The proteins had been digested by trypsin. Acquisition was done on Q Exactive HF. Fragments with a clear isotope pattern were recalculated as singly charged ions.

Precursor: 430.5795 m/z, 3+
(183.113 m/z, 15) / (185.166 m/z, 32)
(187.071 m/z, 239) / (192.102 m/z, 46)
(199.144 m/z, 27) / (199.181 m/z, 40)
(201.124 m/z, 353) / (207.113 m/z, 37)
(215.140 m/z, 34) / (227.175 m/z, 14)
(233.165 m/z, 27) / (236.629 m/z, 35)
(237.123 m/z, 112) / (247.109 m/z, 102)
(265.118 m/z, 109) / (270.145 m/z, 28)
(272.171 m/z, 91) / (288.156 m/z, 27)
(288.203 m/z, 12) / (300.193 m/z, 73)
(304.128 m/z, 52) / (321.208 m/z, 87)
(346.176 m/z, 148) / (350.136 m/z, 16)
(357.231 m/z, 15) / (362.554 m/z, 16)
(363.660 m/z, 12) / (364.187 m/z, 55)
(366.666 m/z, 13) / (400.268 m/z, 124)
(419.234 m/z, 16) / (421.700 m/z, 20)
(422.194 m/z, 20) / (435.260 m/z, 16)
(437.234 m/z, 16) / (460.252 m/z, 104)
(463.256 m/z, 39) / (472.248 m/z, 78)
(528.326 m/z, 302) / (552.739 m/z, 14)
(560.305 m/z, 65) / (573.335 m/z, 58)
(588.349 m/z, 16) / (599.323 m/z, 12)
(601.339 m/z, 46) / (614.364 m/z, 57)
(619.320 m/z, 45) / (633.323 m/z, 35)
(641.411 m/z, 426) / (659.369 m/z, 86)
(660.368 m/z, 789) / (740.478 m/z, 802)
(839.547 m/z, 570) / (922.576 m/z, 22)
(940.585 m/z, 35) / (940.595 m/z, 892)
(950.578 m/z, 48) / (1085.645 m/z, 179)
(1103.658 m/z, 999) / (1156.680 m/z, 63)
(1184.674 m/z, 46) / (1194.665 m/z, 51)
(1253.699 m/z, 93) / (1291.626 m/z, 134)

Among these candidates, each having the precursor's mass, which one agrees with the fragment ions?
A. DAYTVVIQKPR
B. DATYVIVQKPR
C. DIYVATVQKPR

A
Ion matches (b and y): 11 for A, 7 for B and 3 for C.

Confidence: confident
Annotation: 183.113 (int(TV-18)), 187.071 (b2), 199.144 (int(VV)), 201.124 (int(TV)), 237.123 (int(YT-28)), 247.109 (int(YT-18)), 265.118 (int(YT)), 272.171 (y2), 300.193 (int(TVV)), 321.208 (y5^2+), 346.176 (int(YTV-18)), 350.136 (b3), 364.187 (int(YTV)), 400.268 (y3), 463.256 (int(YTVV)), 528.326 (y4), 641.411 (y5), 740.478 (y6), 839.547 (y7), 922.576 (y8-18), 940.595 (y8), 1085.645 (y9-18), 1103.658 (y9), 1156.680 (y10-18)